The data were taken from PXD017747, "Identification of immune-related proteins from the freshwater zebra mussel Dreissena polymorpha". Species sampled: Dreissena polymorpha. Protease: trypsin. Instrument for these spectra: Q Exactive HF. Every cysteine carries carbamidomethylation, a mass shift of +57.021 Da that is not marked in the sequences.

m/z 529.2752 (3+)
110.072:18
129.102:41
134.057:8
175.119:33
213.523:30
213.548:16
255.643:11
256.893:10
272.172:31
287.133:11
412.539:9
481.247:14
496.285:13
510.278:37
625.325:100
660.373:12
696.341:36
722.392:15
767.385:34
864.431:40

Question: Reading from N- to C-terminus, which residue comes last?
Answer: Arginine, written R.

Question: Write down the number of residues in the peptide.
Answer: 15 amino acid residues.

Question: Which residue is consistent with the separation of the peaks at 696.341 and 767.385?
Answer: The two peaks differ by 71.044; this matches alanine (A), residue mass 71.037.

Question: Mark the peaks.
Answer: y1 +R (175.119); y2 +P (272.172); y4 +TH (510.278); y4++ (255.643); y6 +AD (696.341); y7 +A (767.385); y8 +P (864.431); y9++ +P (481.247); b5 (496.285); b6 +E (625.325); b7 +P (722.392); H immonium (110.072)

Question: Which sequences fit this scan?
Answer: KPQAAEPPAADTHPR, 99%